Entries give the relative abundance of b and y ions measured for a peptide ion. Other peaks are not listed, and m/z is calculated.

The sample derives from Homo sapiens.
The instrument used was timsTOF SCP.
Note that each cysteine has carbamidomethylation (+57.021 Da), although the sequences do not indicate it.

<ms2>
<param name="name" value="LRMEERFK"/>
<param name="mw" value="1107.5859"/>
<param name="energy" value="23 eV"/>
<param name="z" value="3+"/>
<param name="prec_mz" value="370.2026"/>
<mass>270.192 330.163 401.233 408.213 450.282 481.747 498.258 530.276 579.325 659.318 708.367 815.419</mass>
<abundance>11 77 47 24 41 52 100 38 28 52 26 35</abundance>
<ann>"b2" "b5++" "b3" "b6++" "y3" "b7++" "y7++" "b4" "y4" "b5" "y5" "b6"</ann>
</ms2>

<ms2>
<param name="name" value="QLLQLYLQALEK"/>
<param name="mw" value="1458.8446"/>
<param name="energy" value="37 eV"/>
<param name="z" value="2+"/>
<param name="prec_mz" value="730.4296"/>
<mass>242.150 276.155 355.234 389.239 460.277 483.293 588.335 596.377 701.419 759.440 864.483 872.524 977.567 1000.583 1105.625 1218.709</mass>
<abundance>68 52 97 49 49 49 100 58 32 24 39 42 43 50 38 39</abundance>
<ann>"b2" "y2" "b3" "y3" "y4" "b4" "y5" "b5" "y6" "b6" "y7" "b7" "y8" "b8" "y9" "y10"</ann>
</ms2>

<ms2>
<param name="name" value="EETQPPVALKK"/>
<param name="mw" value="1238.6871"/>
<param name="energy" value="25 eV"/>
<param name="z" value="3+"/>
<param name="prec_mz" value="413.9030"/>
<mass>259.092 275.208 328.229 360.140 376.755 388.292 459.329 488.199 558.397 585.251 655.450 752.503</mass>
<abundance>63 100 95 71 95 71 79 54 92 79 46 75</abundance>
<ann>"b2" "y2" "y6++" "b3" "y7++" "y3" "y4" "b4" "y5" "b5" "y6" "y7"</ann>
</ms2>

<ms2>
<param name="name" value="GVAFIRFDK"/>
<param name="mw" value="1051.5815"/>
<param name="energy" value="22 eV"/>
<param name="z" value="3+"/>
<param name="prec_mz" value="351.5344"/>
<mass>413.235 448.753 565.309 644.388 678.393 825.462</mass>
<abundance>100 83 70 78 100 58</abundance>
<ann>"y6++" "y7++" "y4" "b6" "y5" "y6"</ann>
</ms2>

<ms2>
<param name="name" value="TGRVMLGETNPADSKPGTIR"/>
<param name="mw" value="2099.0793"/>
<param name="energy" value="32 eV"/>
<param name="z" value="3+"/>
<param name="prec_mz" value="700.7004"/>
<mass>379.730 521.288 530.266 543.325 545.286 578.309 614.311 658.370 671.420 715.392 844.435 873.479 944.516 1041.569 1059.525</mass>
<abundance>83 88 100 94 39 65 91 32 34 26 26 42 46 43 74</abundance>
<ann>"y7++" "y10++" "b10++" "y5" "b5" "y11++" "b12++" "b6" "y6" "b7" "b8" "y8" "y9" "y10" "b10"</ann>
</ms2>

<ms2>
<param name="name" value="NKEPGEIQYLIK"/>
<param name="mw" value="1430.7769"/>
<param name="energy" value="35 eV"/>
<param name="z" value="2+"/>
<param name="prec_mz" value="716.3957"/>
<mass>243.145 260.197 372.188 373.281 469.241 777.487 1060.604 1172.595 1189.646</mass>
<abundance>83 52 100 39 80 52 29 16 25</abundance>
<ann>"b2" "y2" "b3" "y3" "b4" "y6" "y9" "b10" "y10"</ann>
</ms2>

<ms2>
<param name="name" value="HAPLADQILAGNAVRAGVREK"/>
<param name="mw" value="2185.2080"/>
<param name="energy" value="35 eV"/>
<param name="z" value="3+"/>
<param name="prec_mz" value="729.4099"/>
<mass>209.103 490.277 605.304 815.485 848.976 914.553 989.563</mass>
<abundance>90 58 68 8 100 63 68</abundance>
<ann>"b2" "b5" "b6" "y7" "y16++" "y8" "y19++"</ann>
</ms2>

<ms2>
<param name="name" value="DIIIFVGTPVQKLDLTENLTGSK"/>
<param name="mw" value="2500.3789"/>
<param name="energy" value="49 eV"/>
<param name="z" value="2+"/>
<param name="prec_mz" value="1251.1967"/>
<mass>291.166 342.202 505.298 701.423 859.492</mass>
<abundance>44 100 75 70 29</abundance>
<ann>"y3" "b3" "y5" "b6" "b8"</ann>
</ms2>

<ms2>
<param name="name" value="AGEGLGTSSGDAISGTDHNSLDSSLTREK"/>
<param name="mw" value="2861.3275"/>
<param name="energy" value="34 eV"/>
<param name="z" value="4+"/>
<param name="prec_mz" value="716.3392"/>
<mass>315.130 428.214 533.304 586.283 646.388 873.916 935.479 1139.033</mass>
<abundance>100 38 62 40 19 70 49 26</abundance>
<ann>"b4" "b5" "y4" "b7" "y5" "y16++" "y8" "y22++"</ann>
</ms2>

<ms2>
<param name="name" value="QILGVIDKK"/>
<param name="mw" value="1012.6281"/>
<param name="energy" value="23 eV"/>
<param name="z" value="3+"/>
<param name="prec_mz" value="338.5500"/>
<mass>275.208 355.234 390.235 412.255 503.319 602.387 659.409</mass>
<abundance>72 100 81 41 73 66 9</abundance>
<ann>"y2" "b3" "y3" "b4" "y4" "y5" "y6"</ann>
</ms2>

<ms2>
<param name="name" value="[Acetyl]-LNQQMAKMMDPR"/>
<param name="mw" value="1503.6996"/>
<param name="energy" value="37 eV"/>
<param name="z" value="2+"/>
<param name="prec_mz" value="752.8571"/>
<mass>387.199 526.262 657.302 777.375 848.412 1118.516</mass>
<abundance>70 68 100 58 75 91</abundance>
<ann>"y3" "b4" "b5" "y6" "y7" "b9"</ann>
</ms2>

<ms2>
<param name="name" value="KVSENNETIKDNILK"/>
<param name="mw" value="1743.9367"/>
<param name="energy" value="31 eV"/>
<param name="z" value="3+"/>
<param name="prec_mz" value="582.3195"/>
<mass>315.203 451.714 487.324 572.304 602.351 686.839 730.446 759.394 808.928 1015.505</mass>
<abundance>80 20 100 74 68 80 73 65 95 43</abundance>
<ann>"b3" "b8++" "y4" "b10++" "y5" "b12++" "y6" "y13++" "y14++" "b9"</ann>
</ms2>